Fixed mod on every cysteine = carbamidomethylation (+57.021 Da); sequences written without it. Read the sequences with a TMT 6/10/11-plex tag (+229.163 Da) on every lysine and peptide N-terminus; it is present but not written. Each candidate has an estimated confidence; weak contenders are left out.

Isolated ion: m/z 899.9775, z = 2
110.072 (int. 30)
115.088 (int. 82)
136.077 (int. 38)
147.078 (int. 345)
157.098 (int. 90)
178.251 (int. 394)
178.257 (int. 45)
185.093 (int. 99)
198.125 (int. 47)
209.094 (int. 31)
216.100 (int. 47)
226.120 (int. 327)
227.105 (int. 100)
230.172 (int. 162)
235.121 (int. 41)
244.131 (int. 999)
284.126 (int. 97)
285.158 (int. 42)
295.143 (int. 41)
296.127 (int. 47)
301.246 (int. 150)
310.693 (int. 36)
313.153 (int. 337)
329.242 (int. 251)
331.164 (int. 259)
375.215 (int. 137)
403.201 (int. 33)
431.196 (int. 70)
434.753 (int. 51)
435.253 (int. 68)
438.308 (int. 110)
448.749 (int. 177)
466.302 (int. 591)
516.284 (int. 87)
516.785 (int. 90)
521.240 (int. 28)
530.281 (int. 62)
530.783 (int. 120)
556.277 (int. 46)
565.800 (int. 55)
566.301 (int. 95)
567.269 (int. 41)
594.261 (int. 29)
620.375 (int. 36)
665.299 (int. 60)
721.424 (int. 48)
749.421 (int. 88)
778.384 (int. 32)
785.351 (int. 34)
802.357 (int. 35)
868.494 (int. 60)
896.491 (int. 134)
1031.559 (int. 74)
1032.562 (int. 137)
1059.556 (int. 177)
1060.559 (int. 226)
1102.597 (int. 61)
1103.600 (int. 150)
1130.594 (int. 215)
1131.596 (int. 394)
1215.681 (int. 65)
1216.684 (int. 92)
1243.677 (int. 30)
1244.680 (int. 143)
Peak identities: y2 = 244.13, b2 = 466.30, y1 = 147.08, y3-H2O = 313.15, y2-H2O = 226.12, y3 = 331.16, b1 = 329.24, b7 13C = 1060.56, b8 = 1130.59, b7 = 1059.56, cleaved tag = 230.17, a1 = 301.25, b6 = 896.49, a2 = 438.31, y2-NH3 = 227.11, internal-SP = 185.09, internal-PGE = 284.13, a9 13C = 1216.68, internal-SP-CO = 157.10, b5 = 749.42, a7 = 1031.56, internal-PGEF = 431.20, a9 = 1215.68, b7^2+ = 530.28, a8 = 1102.60, internal-PGEFYA = 665.30, a6 = 868.49, b8^2+ = 565.80, a5 = 721.42, internal-QS = 216.10, y5 = 556.28, internal-HP = 235.12, imm(Y) = 136.08, b4 = 620.38, imm(H) = 110.07, b9 = 1243.68, internal-PGEFY = 594.26
Ranking: {"VHPGEFYALPQSPQ": 0.99}
Elemental formula: C81[13C]4H124N19[15N]O23
Calculated monoisotopic mass: 1797.9253 Da
Error: +8.4 ppm
Share of listed intensity explained: 69%
Backbone bonds with an ion: 11 of 13
Species: Desulfitobacterium hafniense
Peptide ends: one end was not made by the enzyme
Order not fixed by the main ion series: P3-G4, P10-Q11

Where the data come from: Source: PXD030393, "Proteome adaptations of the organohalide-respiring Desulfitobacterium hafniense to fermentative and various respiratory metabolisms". Biological source: Desulfitobacterium hafniense DCB-2. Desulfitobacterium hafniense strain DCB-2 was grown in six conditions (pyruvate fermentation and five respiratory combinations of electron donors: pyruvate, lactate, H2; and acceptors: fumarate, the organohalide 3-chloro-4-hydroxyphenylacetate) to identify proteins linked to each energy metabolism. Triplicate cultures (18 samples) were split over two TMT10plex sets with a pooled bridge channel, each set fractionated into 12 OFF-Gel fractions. Sample conditions: strain: DCB-2; material: cells; extract: OFF-Gel peptide fraction; fraction: 04. Digestion: trypsin. Fragmentation was carried out by HCD, with Orbitrap Fusion Lumos as the instrument.